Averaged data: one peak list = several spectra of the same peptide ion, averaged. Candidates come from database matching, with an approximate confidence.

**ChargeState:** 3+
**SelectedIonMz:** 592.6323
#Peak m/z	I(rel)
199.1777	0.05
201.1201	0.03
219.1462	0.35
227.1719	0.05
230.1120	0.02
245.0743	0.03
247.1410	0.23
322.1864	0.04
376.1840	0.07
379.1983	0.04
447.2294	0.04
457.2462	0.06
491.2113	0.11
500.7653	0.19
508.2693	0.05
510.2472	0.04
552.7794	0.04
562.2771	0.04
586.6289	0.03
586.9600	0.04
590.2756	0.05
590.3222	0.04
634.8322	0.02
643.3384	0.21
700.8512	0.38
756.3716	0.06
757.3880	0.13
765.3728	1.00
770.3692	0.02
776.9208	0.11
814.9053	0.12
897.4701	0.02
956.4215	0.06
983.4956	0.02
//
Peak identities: y9 757.3880 | y9^2 379.1983 | y10^2 +R 457.2462 | y11^2 +S 500.7653 | y13^2 +VW 643.3384 | y14^2 +D 700.8512 | y15^2 +E 765.3728 | y16^2 +V 814.9053 | b2 +FV 247.1410 | b3 +E 376.1840 | b4 +D 491.2113 | b5 +V 590.2756 | b8^2 +WSR 510.2472 | y11-NH3 983.4956 | y13-NH3^2 634.8322 | y15-H2O^2 756.3716 | a2 219.1462 | a5 562.2771 | prec-H2O^3 586.6289 | prec-NH3^3 586.9600 | internal-IS 201.1201 | internal-ED 245.0743
Plausible peptides:
  FVEDVWSRPGGGGGISR [0.99]
Explained intensity: 86% | Cleavages seen: 8 of 16 | Order not fixed by the main ion series: P9-R17

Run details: Sample from Zea mays. Fragment ions were generated by CID.